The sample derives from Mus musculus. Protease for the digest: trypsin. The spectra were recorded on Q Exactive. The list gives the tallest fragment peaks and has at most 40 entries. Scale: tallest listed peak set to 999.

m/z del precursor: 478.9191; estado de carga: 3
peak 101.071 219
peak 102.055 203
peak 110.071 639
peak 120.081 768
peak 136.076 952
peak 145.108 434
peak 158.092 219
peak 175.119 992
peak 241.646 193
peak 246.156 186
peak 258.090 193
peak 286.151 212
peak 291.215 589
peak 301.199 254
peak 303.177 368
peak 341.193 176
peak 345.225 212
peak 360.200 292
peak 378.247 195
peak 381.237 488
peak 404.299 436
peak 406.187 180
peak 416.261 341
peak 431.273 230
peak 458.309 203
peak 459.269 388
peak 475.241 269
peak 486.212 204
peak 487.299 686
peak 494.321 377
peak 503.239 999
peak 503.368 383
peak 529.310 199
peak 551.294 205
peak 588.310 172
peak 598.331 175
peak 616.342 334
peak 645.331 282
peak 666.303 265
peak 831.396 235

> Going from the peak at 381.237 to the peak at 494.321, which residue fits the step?
The peaks are 113.084 apart, matching leucine or isoleucine (L/I) with residue mass 113.084.

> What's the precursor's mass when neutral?
From (m/z − 1.00728) × 3 we get 1433.735 Da.

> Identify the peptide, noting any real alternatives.
[iTRAQ4plex]-VHLFQYPC[Carbamidomethyl]AR
Reliability: 0.99

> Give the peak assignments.
imm Q 101.071
imm H 110.071
imm F 120.081
imm Y 136.076
tag ion 145.108
y1-NH3 158.092
y1 175.119
y2 246.156
internal-PC[Carbamidomethyl] 258.090
b2 381.237
y3 406.187
y4-NH3 486.212
b3 494.321
y4 503.239
y5 666.303